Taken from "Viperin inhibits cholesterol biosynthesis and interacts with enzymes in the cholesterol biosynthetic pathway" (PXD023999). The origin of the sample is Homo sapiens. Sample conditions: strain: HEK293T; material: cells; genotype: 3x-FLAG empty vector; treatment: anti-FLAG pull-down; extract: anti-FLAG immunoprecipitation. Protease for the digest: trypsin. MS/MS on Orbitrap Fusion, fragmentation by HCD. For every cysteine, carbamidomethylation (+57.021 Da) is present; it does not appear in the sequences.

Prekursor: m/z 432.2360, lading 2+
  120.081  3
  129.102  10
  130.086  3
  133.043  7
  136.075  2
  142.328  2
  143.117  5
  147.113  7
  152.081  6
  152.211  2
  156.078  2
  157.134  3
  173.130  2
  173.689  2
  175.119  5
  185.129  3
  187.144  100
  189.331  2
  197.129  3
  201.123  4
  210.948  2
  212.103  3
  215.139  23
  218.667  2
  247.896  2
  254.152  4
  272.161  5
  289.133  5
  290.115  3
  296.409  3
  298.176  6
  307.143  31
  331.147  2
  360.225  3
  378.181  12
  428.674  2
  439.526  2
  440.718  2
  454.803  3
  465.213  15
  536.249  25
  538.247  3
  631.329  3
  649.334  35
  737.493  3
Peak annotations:
- y1, 147.113
- y2, 307.143
- y3, 378.181
- y4, 465.213
- y5, 536.249
- y6, 649.334
- b2, 215.139
- y1-H2O, 129.102
- y1-NH3, 130.086
- y2-H2O, 289.133
- y2-NH3, 290.115
- y6-H2O, 631.329
- b2-H2O, 197.129
- a2, 187.144
- LA-CO internal, 157.134
- LA internal, 185.129
- LAS-H2O internal, 254.152
- LAS internal, 272.161
- imm. C(cam), 133.043
Proposed peptides: {"TLLASACK": "99%"}
Mods: only the fixed ones; Formula: C36H66N10O12S; Precursor error: -0.9 ppm; Explained intensity: 80%; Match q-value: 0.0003; Organism: Homo sapiens; Residues the ladder does not order: T1-L2